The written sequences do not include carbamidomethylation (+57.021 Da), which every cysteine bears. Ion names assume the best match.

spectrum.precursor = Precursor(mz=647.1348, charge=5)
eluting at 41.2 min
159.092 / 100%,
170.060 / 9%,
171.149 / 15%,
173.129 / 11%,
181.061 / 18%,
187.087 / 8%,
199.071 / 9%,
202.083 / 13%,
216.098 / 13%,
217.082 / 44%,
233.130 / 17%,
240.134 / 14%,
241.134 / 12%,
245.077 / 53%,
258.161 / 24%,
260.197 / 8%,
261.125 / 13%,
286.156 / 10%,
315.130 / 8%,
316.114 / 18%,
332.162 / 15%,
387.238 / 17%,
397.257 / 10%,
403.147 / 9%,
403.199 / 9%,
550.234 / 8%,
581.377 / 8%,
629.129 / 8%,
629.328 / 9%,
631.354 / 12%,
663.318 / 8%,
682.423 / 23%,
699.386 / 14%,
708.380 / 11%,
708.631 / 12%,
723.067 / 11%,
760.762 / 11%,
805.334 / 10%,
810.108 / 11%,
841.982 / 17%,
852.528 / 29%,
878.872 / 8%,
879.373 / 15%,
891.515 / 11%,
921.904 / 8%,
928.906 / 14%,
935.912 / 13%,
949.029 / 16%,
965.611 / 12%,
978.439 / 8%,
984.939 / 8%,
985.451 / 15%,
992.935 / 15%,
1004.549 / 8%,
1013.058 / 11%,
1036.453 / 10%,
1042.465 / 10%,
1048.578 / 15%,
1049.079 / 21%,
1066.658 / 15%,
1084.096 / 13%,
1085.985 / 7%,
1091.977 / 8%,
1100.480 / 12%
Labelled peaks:
y2 +IK 260.197
y3 +H 397.257
y5 +AL 581.377
y6 +T 682.423
y8 +GI 852.528
y9 +L 965.611
y10 +T 1066.658
y15 2+ 841.982
y16 2+ +V 891.515
y17 2+ +D 949.029
y18 2+ +Q 1013.058
y19 2+ +A 1048.578
y19 3+ 699.386
y20 2+ +A 1084.096
y20 3+ 723.067
y21 3+ +L 760.762
b2 +DE 245.077
b3 +A 316.114
b4 +S 403.147
b8 805.334
y18-NH3 2+ 1004.549
a2 217.082
int(AQD) 315.130
int(PYA) 332.162
int(PYAA) 403.199
int(PYAAM(ox)) 550.234
int(PYAAM(ox)L) 663.318
y19 2+ isotope 1049.079
Peptide call: DEASPYAAM(ox)LAAQDVAEKCKTLGITALHIK
Confidence: confident
Other candidates: none found
Modified residues: oxidation on M9; Elemental formula: C140H231N37O46S2; Precursor error: +1.9 ppm; Explained intensity: 46%; Source protein: Small ribosomal subunit protein uS11A (RpS14a, C0HKA0); Neutral mass: 3230.638 Da; Residues whose order the peaks leave open: D1-E2, P5-A8, A16-K20, G23-I24, A26-L27, I29-K30

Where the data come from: organism=Drosophila melanogaster. Experimental condition: material: ovary; genotype: transgenic Zucchini-TurboID; treatment: bait: Zucchini-TurboID; extract: streptavidin-enriched biotinylated peptides. Digest: trypsin. Instrument: Orbitrap Eclipse (fragmentation by HCD).